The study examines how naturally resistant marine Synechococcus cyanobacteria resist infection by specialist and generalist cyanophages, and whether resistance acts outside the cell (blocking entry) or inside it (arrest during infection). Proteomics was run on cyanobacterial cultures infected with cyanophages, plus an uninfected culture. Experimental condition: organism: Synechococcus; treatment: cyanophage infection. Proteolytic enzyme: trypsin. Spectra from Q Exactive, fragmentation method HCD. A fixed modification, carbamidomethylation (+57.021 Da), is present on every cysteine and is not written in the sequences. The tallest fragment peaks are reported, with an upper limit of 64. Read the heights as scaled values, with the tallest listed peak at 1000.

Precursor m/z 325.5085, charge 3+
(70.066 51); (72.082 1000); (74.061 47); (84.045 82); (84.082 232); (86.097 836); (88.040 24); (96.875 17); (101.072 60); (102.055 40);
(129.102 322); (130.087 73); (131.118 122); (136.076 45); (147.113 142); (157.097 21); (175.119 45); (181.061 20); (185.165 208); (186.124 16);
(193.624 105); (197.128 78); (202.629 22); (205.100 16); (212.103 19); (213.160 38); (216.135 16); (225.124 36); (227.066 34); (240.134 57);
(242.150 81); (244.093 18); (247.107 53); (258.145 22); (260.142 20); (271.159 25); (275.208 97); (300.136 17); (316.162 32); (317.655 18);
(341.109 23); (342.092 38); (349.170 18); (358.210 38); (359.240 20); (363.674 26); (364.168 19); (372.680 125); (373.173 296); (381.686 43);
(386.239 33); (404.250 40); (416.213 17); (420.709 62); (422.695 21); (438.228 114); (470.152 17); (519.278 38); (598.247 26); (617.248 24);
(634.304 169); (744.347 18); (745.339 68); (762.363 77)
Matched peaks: 147.113 -> y1 | 74.061 -> y1^2 | 275.208 -> y2 | 404.250 -> y3 | 202.629 -> y3^2 | 519.278 -> y4 | 260.142 -> y4^2 | 634.304 -> y5 | 317.655 -> y5^2 | 762.363 -> y6 | 381.686 -> y6^2 | 438.228 -> y7^2 | 213.160 -> b2 | 129.102 -> y1-H2O | 130.087 -> y1-NH3 | 386.239 -> y3-H2O | 193.624 -> y3-H2O^2 | 744.347 -> y6-H2O | 745.339 -> y6-NH3 | 372.680 -> y6-H2O^2 | 373.173 -> y6-NH3^2 | 185.165 -> a2 | 240.134 -> internal EK-H2O | 242.150 -> internal LQ | 244.093 -> internal QD | 258.145 -> internal EK | 72.082 -> imm(V) | 84.045 -> imm(E-H2O) | 84.082 -> imm(K-NH3) | 86.097 -> imm(L/I) | 88.040 -> imm(D) | 101.072 -> imm(Q) | 102.055 -> imm(E)
Proposed sequence: VLQDDEKK
Conf.: strong, 90%
Close rivals: none close
PTMs: none; Formula: C41H71N11O16; Precursor error: -4.5 ppm; Bond coverage: 7 of 7; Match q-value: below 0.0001; Precursor neutral mass: 973.504 Da